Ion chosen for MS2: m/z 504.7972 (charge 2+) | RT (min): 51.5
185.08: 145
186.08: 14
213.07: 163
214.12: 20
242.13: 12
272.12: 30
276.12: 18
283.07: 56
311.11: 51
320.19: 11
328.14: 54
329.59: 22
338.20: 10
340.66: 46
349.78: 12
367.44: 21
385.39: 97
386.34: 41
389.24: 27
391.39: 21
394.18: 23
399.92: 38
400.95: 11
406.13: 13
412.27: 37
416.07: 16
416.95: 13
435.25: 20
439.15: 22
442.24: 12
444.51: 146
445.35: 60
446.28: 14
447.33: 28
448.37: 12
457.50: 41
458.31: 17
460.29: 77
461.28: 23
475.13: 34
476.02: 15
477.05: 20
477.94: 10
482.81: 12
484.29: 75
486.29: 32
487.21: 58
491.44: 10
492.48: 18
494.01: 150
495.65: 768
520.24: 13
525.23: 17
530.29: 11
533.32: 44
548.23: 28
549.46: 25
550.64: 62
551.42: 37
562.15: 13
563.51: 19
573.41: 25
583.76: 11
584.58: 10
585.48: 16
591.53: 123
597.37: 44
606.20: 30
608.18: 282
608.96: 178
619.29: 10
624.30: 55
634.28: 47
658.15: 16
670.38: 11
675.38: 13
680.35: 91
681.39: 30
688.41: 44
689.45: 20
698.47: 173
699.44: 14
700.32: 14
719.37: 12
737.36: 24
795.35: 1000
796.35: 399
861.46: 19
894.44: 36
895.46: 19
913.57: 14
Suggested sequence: FYTLVIPR
Confidence: very high, 99%
Modifications: none | Monoisotopic mass: 1007.5804 Da | Error: -0.5 ppm | Share of listed intensity explained: 27% | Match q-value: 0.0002 | Observed mass: 1007.580 Da
Marked peaks: 272.12 is y2; 385.39 is y3; 484.29 is y4; 597.37 is y5; 698.47 is y6; 311.11 is b2; 412.27 is b3; 624.30 is b5; 737.36 is b6; 680.35 is y6-H2O; 394.18 is b3-H2O; 283.07 is a2; 495.65 is precursor-H2O++; 699.44 is y6 isotope

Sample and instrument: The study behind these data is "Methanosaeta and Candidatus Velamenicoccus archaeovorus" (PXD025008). The sample: run type: fraction series; organism: Methanosaeta and Candidatus Velamenicoccus archaeovorus (enrichment culture); material: cells; medium: methanogenic medium with limonene as carbon source; extract: 10 000 S pellet (10kS cells); fraction: gel slice 02. enzyme=trypsin. MS/MS on LTQ Orbitrap Velos, fragmentation by CID. The fragment scans are low resolution (about ±0.5 m/z).